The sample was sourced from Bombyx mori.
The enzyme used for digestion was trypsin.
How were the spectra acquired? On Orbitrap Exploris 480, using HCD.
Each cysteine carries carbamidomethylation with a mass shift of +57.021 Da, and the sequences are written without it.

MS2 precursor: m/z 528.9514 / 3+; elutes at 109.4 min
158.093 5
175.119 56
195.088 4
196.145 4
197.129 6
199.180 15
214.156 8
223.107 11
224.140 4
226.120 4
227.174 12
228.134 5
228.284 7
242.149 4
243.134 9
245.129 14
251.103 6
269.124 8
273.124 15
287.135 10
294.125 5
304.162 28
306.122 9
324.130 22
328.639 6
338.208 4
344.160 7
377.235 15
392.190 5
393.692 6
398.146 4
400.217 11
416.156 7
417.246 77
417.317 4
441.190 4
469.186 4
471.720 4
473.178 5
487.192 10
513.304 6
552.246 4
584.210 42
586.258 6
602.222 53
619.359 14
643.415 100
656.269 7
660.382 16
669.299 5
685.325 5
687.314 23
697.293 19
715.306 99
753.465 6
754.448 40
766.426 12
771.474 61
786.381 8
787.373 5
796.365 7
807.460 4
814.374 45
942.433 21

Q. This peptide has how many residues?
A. It has 13 residues.

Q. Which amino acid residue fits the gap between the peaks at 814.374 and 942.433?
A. They sit 128.059 apart, and that matches glutamine (Q) (residue mass 128.059).

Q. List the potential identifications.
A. EGHYDLVQLLLER
Confidence in the match: very high

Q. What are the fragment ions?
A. 643.415 -> y_5; 715.306 -> b_6; 417.246 -> y_3; 771.474 -> y_6; 175.119 -> y_1; 602.222 -> b_5; 814.374 -> b_7; 584.210 -> b_5-H2O; 754.448 -> y_6-NH3; 304.162 -> y_2; 687.314 -> a_6; 324.130 -> b_3; 942.433 -> b_8; 697.293 -> b_6-H2O; 377.235 -> y_6-H2O++; 199.180 -> LL-CO internal; 227.174 -> LL internal; 400.217 -> y_3-NH3; 487.192 -> b_4; 287.135 -> y_2-NH3; 306.122 -> b_3-H2O; 243.134 -> LE internal; 214.156 -> QL-CO internal; 786.381 -> a_7; 416.156 -> HYD internal; 796.365 -> b_7-H2O; 753.465 -> y_6-H2O; 513.304 -> y_4-NH3; 473.178 -> GHYD internal; 158.093 -> y_1-NH3; 228.134 -> VQ internal; 195.088 -> GH internal; 242.149 -> QL internal; 471.720 -> b_8++; 469.186 -> b_4-H2O

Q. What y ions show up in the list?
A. y1, y2, y3, y5 and y6.

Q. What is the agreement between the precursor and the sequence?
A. The theoretical value, m/z 528.9509, yields a relative error of +1.0 ppm.

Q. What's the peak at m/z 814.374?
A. The signal at m/z 814.374 corresponds to b_7, namely the first 7 residues (EGHYDLV), charge 1+.

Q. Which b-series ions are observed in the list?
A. b3, b4, b5, b6, b7 and b8.